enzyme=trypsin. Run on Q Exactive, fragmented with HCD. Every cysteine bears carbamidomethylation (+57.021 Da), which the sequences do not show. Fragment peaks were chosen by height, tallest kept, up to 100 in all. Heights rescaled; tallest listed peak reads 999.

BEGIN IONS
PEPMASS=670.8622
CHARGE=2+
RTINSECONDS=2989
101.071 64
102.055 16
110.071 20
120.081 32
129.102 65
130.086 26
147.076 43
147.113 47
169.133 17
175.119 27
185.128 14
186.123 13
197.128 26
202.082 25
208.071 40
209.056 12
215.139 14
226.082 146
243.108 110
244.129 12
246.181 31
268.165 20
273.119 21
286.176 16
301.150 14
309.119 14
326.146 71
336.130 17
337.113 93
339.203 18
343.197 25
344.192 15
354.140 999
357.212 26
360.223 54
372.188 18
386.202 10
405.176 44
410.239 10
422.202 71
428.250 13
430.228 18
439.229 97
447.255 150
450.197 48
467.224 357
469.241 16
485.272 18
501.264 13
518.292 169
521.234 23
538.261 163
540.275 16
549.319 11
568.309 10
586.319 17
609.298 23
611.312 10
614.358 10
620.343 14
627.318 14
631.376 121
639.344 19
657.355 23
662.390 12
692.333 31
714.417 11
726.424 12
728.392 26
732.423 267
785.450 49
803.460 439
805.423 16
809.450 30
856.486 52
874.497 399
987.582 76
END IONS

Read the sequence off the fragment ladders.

Precursor record: m/z 670.8622 | charge 2+ | neutral mass 1339.710 Da.

y series read C-terminus first; origin at water plus a proton (19.018):
y1 147.113: +128.095 = K
y2 246.181: +99.068 = V
y3 360.223: +114.042 = N
y4 447.255: +87.032 = S
y5 518.292: +71.037 = A
y6 631.376: +113.084 = L/I
y7 732.423: +101.047 = T
y8 803.460: +71.037 = A
y9 874.497: +71.037 = A
y10 987.582: +113.085 = L/I
From the last y ion up to MH+: 353.14 = a gap (residues unknown)

Series: b; read from: N-terminus; start: a proton (1.007):
b 226.082: +225.075 = a gap (residues unknown)
b 354.140: +128.058 = Q
b 467.224: +113.084 = L/I
b 538.261: +71.037 = A
b 609.298: +71.037 = A

Combined: {225.075}QLAATLASNVK. These steps give only the mass of each gap. Read L as L or I.

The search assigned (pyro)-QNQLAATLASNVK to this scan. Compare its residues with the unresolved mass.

225.075 = (pyro)-QN (calculated 225.075)
The whole peptide comes to 1339.710 Da, against 1339.710 measured.

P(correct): 99%
Fragment annotation:
* 101.071 = Imm-Q
* 129.102 = y1-18
* 130.086 = y1-17
* 147.113 = y1
* 185.128 = internal LA
* 197.128 = internal TL-18
* 202.082 = internal SN
* 208.071 = b2-18
* 209.056 = b2-17
* 215.139 = internal TL
* 226.082 = b2
* 243.108 = internal NQ
* 244.129 = internal AAT
* 246.181 = y2
* 268.165 = internal ATL-18
* 273.119 = internal ASN
* 286.176 = internal ATL
* 301.150 = internal SNV
* 326.146 = a3
* 336.130 = b3-18
* 337.113 = b3-17
* 343.197 = y3-17
* 354.140 = b3
* 357.212 = internal LAAT
* 360.223 = y3
* 372.188 = internal ASNV
* 386.202 = internal LASN
* 430.228 = y4-17
* 439.229 = a4
* 447.255 = y4
* 450.197 = b4-17
* 467.224 = b4
* 501.264 = y5-17
* 518.292 = y5
* 521.234 = b5-17
* 538.261 = b5
* 549.319 = y11-18^2+
* 609.298 = b6
* 631.376 = y6
* 692.333 = b7-18
* 714.417 = y7-18
* 732.423 = y7
* 785.450 = y8-18
* 803.460 = y8
* 805.423 = b8-18
* 856.486 = y9-18
* 874.497 = y9
* 987.582 = y10